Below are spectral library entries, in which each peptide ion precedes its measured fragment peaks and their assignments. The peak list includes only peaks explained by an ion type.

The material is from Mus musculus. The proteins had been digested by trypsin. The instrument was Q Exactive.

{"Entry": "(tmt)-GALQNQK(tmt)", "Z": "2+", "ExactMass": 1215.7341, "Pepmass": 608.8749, "data": [[230.171, 1.00, "tag ion"], [287.192, 0.19, "b1"], [330.237, 0.15, "a2"], [358.230, 0.36, "b2"], [376.276, 0.25, "y1"], [443.319, 0.11, "a3"], [471.314, 0.32, "b3"], [487.314, 0.06, "y2-NH3"], [504.336, 0.16, "y2"], [599.375, 0.19, "b4"], [600.368, 0.47, "prec-NH3^2"], [601.357, 0.11, "y3-NH3"], [713.414, 0.14, "b5"], [729.412, 0.08, "y4-NH3"], [746.439, 0.21, "y4"], [813.483, 0.09, "a6"], [841.476, 0.12, "b6"]]}
Match probability: 0.99

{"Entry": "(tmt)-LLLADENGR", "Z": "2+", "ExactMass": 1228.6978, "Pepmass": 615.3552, "data": [[102.055, 0.05, "imm. E"], [112.087, 0.09, "imm. R-NH3"], [157.109, 0.02, "y1-H2O"], [158.093, 0.18, "y1-NH3"], [175.119, 0.23, "y1"], [187.072, 0.03, "internal AD"], [215.114, 0.07, "y2-NH3"], [230.170, 1.00, "tag ion"], [232.141, 0.08, "y2"], [245.077, 0.03, "internal DE"], [315.259, 0.28, "a1"], [329.155, 0.10, "y3-NH3"], [343.255, 0.60, "b1"], [346.183, 0.37, "y3"], [428.343, 0.05, "a2"], [456.339, 0.43, "b2"], [457.218, 0.09, "y4-H2O"], [475.227, 0.94, "y4"], [541.427, 0.03, "a3"], [569.423, 0.41, "b3"], [573.225, 0.03, "y5-NH3"], [590.253, 0.08, "y5"], [606.350, 0.12, "prec-H2O^2"], [606.854, 0.17, "prec-H2O^2 isotope"], [612.464, 0.02, "a4"], [640.460, 0.22, "b4"], [644.267, 0.02, "y6-NH3"], [661.290, 0.19, "y6"], [755.488, 0.83, "b5"], [774.375, 0.29, "y7"], [884.529, 0.23, "b6"], [887.457, 0.44, "y8"], [998.570, 0.06, "b7"], [1037.582, 0.02, "b8-H2O"]]}
Match probability: 0.99